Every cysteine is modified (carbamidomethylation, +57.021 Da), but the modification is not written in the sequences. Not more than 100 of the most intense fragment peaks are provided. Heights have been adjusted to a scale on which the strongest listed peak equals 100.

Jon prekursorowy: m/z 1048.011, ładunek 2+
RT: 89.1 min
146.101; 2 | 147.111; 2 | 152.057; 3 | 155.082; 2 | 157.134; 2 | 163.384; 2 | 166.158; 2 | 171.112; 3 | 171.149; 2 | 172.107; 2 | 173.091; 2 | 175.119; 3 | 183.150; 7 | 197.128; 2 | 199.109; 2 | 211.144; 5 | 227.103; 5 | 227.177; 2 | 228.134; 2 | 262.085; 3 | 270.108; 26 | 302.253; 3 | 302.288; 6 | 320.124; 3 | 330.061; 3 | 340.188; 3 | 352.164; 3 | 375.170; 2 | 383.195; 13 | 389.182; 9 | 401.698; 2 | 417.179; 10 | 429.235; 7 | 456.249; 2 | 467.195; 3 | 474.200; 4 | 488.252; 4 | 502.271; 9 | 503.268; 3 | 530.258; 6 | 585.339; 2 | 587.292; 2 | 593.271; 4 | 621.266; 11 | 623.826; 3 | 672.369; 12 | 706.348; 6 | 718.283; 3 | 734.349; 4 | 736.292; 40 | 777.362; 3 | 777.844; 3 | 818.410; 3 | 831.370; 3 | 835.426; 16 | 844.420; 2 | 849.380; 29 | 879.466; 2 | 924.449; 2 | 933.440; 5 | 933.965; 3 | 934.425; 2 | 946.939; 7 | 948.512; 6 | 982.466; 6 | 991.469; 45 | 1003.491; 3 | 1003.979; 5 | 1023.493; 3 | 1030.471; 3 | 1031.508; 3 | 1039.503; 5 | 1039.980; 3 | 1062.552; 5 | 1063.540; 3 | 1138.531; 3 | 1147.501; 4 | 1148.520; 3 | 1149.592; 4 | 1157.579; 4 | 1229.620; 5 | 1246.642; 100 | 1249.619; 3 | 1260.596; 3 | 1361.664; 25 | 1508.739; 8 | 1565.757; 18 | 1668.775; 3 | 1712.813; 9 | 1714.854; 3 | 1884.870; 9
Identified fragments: b3 (270.108), y14 (1565.757), b4 (383.195), y15 (1712.813), b5 (530.258), y9 (1062.552), p-NH3²⁺ (1039.503), y1 (175.119), y5 (585.339)
Likeliest peptide: GDPLFYPADGSYQVPVDVR
ID confidence: highly likely, 90%
Modifications: none | Share of listed intensity explained: 14% | Backbone bonds with an ion: 6 of 18 | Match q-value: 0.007 | From protein: Polyketide Synthase III (PKS, D8LJ35) | Protein positions: 106-124 | Order not shown by the fragments: G1-P3, Y6-G10, S11-V14, P15-V18

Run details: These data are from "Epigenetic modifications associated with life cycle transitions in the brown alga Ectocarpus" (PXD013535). This one is from Ectocarpus siliculosus. Sample conditions: strain: Ec32; material: histones from isolated nuclei; extract: acid-extracted histones, SDS-PAGE gel band, protease digest. Digestion was done with trypsin. Fragmentation: HCD; instrument: Q Exactive HF-X.